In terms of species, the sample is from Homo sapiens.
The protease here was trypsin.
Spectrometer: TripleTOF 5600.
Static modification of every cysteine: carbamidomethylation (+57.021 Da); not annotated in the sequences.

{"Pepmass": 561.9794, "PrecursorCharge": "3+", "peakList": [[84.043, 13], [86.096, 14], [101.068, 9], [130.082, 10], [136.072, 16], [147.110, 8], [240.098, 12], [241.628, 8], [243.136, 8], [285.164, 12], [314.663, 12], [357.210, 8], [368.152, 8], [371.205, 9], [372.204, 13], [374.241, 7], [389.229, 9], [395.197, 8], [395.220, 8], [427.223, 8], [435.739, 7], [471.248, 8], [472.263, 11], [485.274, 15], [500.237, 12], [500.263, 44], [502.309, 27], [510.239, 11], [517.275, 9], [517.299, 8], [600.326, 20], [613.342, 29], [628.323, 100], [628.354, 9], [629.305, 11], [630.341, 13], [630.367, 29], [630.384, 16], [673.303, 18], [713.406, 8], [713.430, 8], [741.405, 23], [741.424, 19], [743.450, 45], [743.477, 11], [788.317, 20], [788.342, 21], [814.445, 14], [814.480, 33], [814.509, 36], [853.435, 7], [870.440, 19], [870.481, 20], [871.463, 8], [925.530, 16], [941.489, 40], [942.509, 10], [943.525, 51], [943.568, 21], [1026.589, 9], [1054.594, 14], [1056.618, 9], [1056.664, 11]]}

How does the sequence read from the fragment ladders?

The precursor m/z of 561.9794 at charge 3+ translates to a neutral mass of 1682.916 Da.

y series | from C-terminus | start H2O + H+ (19.018):
y1 147.110: +128.092 = K
y3 374.241: +227.131 = possibly A + R, or L/I + N, or Q + V
y4 502.309: +128.068 = Q
y5 630.367: +128.058 = Q
y6 743.450: +113.083 = L/I
y7 814.480: +71.030 = A
y8 943.525: +129.045 = E
y9 1056.618: +113.093 = L/I
Remainder from the last y ion to MH+: 627.31 = an unresolved gap

Take a proton (1.007) as the start and read the b series from the N-terminus:
b2 285.164: +284.157 = possibly Q + R
b3 372.204: +87.040 = S
b4 500.263: +128.059 = Q
b5 628.323: +128.060 = Q
b6 741.405: +113.082 = L/I
b7 870.440: +129.035 = E
b8 941.489: +71.049 = A

Sequence with mass gaps: [gap 284.157]SQQLEALQQ[gap 227.131]K. Read L as L or I.

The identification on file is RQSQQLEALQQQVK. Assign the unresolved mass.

Gap 284.157 -> RQ (284.160)
Gap 227.131 -> QV (227.127)
Calculated mass 1682.906 Da; observed 1682.916 Da.

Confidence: 0.99
Explained peaks: 147.11 y1 | 374.24 y3 | 502.31 y4 | 630.37 y5 | 743.45 y6 | 814.48 y7 | 943.53 y8 | 472.26 y8 2+ | 1056.62 y9 | 285.16 b2 | 372.20 b3 | 500.26 b4 | 628.32 b5 | 314.66 b5 2+ | 741.41 b6 | 371.21 b6 2+ | 870.44 b7 | 941.49 b8 | 471.25 b8 2+ | 357.21 y3-NH3 | 485.27 y4-NH3 | 243.14 y4-NH3 2+ | 613.34 y5-NH3 | 925.53 y8-H2O | 241.63 b4-H2O 2+ | 853.44 b7-NH3 | 600.33 a5 | 713.41 a6 | 86.10 imm. L/I